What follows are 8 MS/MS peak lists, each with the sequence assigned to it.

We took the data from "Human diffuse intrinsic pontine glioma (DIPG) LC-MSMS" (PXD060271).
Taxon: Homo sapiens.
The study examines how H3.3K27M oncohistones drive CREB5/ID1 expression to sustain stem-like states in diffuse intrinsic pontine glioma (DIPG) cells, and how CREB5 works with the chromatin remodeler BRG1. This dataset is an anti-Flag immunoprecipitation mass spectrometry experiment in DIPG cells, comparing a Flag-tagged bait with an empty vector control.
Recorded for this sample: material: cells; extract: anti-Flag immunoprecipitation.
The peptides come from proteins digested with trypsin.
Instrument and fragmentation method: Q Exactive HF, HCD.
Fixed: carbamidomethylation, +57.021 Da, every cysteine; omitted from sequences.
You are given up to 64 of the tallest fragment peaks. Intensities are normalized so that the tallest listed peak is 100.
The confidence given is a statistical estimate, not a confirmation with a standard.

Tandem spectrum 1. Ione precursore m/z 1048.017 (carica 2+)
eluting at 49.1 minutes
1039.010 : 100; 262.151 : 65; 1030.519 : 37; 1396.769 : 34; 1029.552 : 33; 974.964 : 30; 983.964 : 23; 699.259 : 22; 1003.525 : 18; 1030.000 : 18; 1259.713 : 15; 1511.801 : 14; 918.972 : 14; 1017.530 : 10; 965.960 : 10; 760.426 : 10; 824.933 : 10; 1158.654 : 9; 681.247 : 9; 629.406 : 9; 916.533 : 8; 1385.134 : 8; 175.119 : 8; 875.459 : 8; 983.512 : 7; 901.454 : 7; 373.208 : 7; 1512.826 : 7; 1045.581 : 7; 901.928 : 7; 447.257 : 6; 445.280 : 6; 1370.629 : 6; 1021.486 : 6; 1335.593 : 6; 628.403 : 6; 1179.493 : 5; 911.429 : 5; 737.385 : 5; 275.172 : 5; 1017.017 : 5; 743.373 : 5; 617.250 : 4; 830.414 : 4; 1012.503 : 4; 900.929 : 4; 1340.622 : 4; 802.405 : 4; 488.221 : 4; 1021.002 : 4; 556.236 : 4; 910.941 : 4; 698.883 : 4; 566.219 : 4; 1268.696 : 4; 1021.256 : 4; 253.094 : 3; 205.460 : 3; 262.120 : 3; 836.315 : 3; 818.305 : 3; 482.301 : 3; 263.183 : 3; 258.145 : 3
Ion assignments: y2 +QK 275.172 | y4 +GI 445.280 | y8 916.533 | y9 +E 1045.581 | y10 +I 1158.654 | y11 +T 1259.713 | y12 +H 1396.769 | y12²⁺ 698.883 | y13 +D 1511.801 | y14²⁺ +H 824.933 | y15²⁺ +T 875.459 | y16²⁺ +S 918.972 | b6 699.259 | b7 +H 836.315 | b10 +TIE 1179.493 | b11 +R 1335.593 | b16²⁺ 910.941 | b17²⁺ +Q 974.964 | y2-NH3 258.145 | b5-H2O 566.219 | b6-H2O 681.247 | b7-H2O 818.305 | b16-H2O²⁺ 901.928 | b17-H2O²⁺ 965.960 | prec-H2O²⁺ 1039.010 | int. HD 253.094
Candidates:
* EESTHDHTIERPAFGIQK - 0.99
Calculated monoisotopic mass: 2094.0130 Da
Backbone bonds with an ion: 13 of 17

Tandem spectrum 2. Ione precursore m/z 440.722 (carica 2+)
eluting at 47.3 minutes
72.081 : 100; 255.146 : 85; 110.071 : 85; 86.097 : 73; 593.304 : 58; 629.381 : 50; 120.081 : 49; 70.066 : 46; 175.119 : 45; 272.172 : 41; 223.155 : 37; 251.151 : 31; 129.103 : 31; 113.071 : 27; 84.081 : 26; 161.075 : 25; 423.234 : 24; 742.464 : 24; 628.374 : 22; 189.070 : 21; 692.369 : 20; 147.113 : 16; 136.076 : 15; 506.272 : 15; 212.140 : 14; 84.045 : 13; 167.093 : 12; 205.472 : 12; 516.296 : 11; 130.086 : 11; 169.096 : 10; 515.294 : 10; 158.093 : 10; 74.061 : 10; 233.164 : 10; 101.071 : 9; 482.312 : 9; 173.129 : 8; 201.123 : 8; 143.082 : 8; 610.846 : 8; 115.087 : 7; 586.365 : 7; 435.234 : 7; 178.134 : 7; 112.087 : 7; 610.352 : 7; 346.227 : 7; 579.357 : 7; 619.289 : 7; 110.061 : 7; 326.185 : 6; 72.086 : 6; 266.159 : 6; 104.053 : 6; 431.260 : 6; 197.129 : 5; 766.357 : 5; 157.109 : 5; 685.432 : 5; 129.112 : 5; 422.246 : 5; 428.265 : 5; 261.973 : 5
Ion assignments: y1 +R 175.119 | y2 +P 272.172 | y3 +Y 435.234 | y4 +A 506.272 | y5 +S 593.304 | y6 +V 692.369 | b2 +GM 189.070 | y1-H2O 157.109 | y1-NH3 158.093 | y2-NH3 255.146 | a2 161.075 | imm. P 70.066 | imm. V 72.081 | imm. M 104.053 | imm. R-NH3 112.087 | imm. R 129.112 | imm. Y 136.076
Candidates:
* GMVSAYPR - 0.99
Calculated monoisotopic mass: 879.4273 Da
Backbone bonds with an ion: 6 of 7

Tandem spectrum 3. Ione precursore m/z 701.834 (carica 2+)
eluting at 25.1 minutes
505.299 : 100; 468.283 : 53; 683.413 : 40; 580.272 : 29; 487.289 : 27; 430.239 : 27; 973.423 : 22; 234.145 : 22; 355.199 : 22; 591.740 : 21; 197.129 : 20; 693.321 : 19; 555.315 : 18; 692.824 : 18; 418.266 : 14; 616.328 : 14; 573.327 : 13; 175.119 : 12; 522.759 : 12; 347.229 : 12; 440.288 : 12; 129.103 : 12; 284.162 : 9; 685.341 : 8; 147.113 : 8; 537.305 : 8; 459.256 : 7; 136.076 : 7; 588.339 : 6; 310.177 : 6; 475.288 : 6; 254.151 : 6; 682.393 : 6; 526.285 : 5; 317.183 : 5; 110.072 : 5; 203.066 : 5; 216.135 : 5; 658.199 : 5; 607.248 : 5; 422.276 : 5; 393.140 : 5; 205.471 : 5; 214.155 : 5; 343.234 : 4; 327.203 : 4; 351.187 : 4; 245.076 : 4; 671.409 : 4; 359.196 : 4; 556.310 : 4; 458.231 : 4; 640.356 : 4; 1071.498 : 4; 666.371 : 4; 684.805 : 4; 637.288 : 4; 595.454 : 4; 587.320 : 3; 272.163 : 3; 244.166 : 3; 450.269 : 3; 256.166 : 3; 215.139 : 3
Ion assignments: y1 +R 175.119 | y4 +APS 430.239 | y6²⁺ +RD 351.187 | y8²⁺ +VD 458.231 | y9²⁺ +E 522.759 | y10²⁺ +D 580.272 | b8 973.423 | a2 216.135 | prec-H2O²⁺ 692.824 | prec-NH3²⁺ 693.321
Candidates:
* KDDEVDRDAPSR - 0.98
Calculated monoisotopic mass: 1401.6484 Da
Backbone bonds with an ion: 6 of 11

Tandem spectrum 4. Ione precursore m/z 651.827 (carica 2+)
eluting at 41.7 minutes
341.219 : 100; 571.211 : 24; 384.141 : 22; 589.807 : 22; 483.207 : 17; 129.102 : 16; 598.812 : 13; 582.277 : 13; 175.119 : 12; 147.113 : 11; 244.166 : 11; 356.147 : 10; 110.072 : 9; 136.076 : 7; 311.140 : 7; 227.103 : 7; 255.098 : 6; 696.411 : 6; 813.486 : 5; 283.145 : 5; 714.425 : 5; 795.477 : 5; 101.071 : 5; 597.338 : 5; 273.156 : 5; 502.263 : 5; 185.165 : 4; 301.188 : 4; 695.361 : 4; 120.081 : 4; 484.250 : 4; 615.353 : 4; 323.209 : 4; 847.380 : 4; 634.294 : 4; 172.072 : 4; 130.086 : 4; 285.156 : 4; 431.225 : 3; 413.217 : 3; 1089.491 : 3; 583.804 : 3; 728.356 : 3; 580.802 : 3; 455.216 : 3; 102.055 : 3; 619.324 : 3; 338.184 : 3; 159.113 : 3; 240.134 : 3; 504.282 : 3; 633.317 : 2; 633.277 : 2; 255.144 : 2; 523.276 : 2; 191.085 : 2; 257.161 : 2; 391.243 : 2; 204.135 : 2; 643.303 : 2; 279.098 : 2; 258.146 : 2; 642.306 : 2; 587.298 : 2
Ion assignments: y1 +K 147.113 | y2 +G 204.135 | y3 +P 301.188 | b2 +GN 172.072 | b3 +I 285.156 | b5 +AQ 484.250 | y1-H2O 129.102 | y1-NH3 130.086 | b4-H2O 338.184 | a3 257.161 | prec-NH3²⁺ 643.303 | imm. Q 101.071 | imm. H 110.072 | imm. Y 136.076
Candidates:
* GNIAQM(ox)YHAPGK - 0.90
Calculated monoisotopic mass: 1301.6187 Da
Backbone bonds with an ion: 6 of 11

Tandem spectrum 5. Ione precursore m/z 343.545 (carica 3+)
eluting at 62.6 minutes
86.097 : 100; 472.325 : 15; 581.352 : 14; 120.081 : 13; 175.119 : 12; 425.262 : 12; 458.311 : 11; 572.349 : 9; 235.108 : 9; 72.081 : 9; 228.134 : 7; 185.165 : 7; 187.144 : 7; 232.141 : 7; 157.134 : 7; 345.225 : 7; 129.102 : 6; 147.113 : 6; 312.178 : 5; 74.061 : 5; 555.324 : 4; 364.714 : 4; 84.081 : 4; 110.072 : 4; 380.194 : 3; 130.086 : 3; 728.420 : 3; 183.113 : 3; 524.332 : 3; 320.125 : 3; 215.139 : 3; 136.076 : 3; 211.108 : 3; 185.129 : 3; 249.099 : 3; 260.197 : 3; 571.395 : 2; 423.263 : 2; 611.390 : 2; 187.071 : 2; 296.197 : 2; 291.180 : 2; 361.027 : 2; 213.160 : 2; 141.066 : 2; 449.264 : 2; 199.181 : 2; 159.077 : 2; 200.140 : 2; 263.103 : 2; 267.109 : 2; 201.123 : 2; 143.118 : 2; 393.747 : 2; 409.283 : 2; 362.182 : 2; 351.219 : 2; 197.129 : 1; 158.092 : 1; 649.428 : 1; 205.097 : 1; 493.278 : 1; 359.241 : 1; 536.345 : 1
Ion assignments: y1 +K 147.113 | y1²⁺ 74.061 | y2 +L 260.197 | y3 +Y 423.263 | y4 +I 536.345 | y5 +L 649.428 | y6²⁺ +H 393.747 | b3 +LEH 380.194 | b4 +L 493.278 | y1-H2O 129.102 | y1-NH3 130.086 | y7-H2O²⁺ 449.264 | b3-H2O 362.182 | a2 215.139 | imm. K-NH3 84.081 | imm. L/I 86.097 | imm. H 110.072 | imm. Y 136.076
Candidates:
* LEHLIYLK - 0.99
Calculated monoisotopic mass: 1027.6066 Da
Backbone bonds with an ion: 6 of 7

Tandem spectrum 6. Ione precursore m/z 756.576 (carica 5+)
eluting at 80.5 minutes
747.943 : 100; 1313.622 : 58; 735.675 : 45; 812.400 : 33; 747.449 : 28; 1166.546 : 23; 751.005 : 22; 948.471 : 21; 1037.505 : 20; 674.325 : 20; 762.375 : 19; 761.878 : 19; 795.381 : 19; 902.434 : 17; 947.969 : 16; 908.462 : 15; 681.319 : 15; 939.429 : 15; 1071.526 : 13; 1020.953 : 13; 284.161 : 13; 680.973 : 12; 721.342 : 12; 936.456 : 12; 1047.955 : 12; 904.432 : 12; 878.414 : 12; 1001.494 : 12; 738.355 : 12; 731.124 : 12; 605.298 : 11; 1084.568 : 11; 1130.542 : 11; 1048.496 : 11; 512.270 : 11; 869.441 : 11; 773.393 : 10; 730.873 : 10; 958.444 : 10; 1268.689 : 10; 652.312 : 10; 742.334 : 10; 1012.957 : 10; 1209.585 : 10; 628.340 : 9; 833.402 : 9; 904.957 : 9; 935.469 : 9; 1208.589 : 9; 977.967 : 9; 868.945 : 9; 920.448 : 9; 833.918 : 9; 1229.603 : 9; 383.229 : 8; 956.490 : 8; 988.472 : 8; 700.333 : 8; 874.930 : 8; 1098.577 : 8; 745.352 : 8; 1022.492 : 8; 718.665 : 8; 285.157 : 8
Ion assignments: y8 958.444 | y9 +L 1071.526 | y10 +H 1208.589 | y14²⁺ 761.878 | y15²⁺ +T 812.400 | y16²⁺ +L 868.945 | y18²⁺ +SA 947.969 | b3 +ANV 285.157 | b29³⁺ 1022.492 | b11-H2O 1166.546 | y14²⁺ isotope 762.375 | y16²⁺ isotope 869.441 | y18²⁺ isotope 948.471 | y10 isotope 1209.585
Candidates:
* ANVM(ox)SSQLHSLTHFSDISALTGGTVHLDEDQNPIK - 0.90
Calculated monoisotopic mass: 3777.8268 Da
Backbone bonds with an ion: 9 of 34

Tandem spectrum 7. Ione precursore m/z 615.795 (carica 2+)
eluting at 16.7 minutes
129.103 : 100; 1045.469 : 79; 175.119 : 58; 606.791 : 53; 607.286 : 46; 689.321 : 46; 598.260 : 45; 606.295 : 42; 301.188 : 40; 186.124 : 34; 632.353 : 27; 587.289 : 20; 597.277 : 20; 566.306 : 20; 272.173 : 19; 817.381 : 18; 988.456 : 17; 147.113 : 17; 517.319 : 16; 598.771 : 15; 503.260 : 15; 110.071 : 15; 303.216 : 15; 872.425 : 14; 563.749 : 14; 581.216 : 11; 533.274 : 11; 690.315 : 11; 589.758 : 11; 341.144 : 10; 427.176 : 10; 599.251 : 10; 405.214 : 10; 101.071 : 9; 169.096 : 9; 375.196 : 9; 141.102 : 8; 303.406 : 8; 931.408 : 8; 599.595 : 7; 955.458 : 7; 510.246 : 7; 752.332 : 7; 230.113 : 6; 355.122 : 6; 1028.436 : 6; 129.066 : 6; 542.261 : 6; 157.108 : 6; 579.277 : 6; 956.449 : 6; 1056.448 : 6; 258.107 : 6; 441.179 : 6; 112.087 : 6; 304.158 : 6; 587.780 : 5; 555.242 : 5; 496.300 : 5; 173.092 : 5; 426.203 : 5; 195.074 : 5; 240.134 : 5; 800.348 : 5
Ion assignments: y1 +R 175.119 | y2 +E 304.158 | y3 +A 375.196 | y5 +GA 503.260 | y7 +GE 689.321 | y8 +Q 817.381 | y9 +N 931.408 | y10 +G 988.456 | y11 +G 1045.469 | y12²⁺ +K 587.289 | b2 +GK 186.124 | b6 542.261 | y1-H2O 157.108 | y8-NH3 800.348 | y11-NH3 1028.436 | b2-NH3 169.096 | prec-H2O²⁺ 606.791 | prec-NH3²⁺ 607.286 | int. EGA 258.107 | imm. Q 101.071 | imm. R-NH3 112.087
Candidates:
* GKGGNQGEGAAER - 0.99
Calculated monoisotopic mass: 1229.5749 Da
Backbone bonds with an ion: 10 of 12

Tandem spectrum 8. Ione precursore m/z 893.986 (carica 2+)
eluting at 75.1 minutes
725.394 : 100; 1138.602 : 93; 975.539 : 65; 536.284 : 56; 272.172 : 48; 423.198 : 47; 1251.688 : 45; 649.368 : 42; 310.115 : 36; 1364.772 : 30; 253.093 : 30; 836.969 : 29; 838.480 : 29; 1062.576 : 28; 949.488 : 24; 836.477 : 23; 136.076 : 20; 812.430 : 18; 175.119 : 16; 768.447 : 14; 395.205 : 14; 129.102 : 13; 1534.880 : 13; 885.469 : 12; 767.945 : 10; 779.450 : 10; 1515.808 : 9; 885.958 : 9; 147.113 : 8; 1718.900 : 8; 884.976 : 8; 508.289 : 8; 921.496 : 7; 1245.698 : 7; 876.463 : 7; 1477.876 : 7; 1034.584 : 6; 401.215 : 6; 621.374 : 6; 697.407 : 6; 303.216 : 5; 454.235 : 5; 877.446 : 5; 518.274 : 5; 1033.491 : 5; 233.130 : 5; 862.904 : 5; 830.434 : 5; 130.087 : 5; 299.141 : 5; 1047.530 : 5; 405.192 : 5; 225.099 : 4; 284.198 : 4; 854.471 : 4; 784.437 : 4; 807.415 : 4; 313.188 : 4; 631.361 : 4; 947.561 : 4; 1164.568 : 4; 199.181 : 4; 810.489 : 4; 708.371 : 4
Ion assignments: y1 +R 175.119 | y2 +P 272.172 | y3 +E 401.215 | y6 +PQV 725.394 | y7 +I 838.480 | y8 +H 975.539 | y9 +Y 1138.602 | y10 +I 1251.688 | y11 +L 1364.772 | y13 +GL 1534.880 | y13²⁺ 767.945 | y14²⁺ +H 836.477 | b2 +DH 253.093 | b3 +G 310.115 | b4 +L 423.198 | b5 +L 536.284 | b6 +I 649.368 | b7 +Y 812.430 | b8 +H 949.488 | b9 +I 1062.576 | b13 1515.808 | y6-NH3 708.371 | b4-H2O 405.192 | b5-H2O 518.274 | b6-H2O 631.361 | a2 225.099 | a4 395.205 | a5 508.289 | a6 621.374 | a7 784.437 | a8 921.496 | a9 1034.584 | prec-H2O²⁺ 884.976 | prec-NH3²⁺ 885.469 | int. GLL 284.198 | imm. Y 136.076 | y13²⁺ isotope 768.447
Candidates:
* DHGLLIYHIPQVEPR - 0.99
Calculated monoisotopic mass: 1785.9526 Da
Backbone bonds with an ion: 12 of 14